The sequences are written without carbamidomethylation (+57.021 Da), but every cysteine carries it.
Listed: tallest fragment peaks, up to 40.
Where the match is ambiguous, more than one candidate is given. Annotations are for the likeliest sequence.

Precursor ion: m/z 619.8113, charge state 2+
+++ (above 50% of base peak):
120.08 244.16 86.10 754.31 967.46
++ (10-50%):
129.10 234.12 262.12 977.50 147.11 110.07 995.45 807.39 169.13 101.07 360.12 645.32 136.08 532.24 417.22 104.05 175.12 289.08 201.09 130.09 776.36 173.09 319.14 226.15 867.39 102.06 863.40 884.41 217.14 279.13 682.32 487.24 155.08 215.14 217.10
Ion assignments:
86.10 → immonium L/I
101.07 → immonium Q
120.08 → immonium F
129.10 → y1-H2O+
130.09 → y1-NH3+
147.11 → y1+
226.15 → y2-H2O+
234.12 → a2+
244.16 → y2+
262.12 → b2+
319.14 → b3+
754.31 → b7+
807.39 → y7+
867.39 → b8+
967.46 → a9+
977.50 → y9+
995.45 → b9+
Match: NFGIGQDIQPK with a sodium ion in place of a proton (+21.982 Da) (unlocalised)
Certainty: fairly confident, 90%
Neutral mass: 1237.608 Da

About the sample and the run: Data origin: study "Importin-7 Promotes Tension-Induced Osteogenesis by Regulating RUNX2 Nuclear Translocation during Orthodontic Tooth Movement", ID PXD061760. Species sampled: Rattus norvegicus. Sample conditions: material: bone marrow mesenchymal stem cells (lysate); pull-down: anti-IPO7 antibody; extract: immunoprecipitate. enzyme=trypsin. Mass spectrometer used: Q Exactive. The software merged each recognised isotope cluster into one peak at charge 1.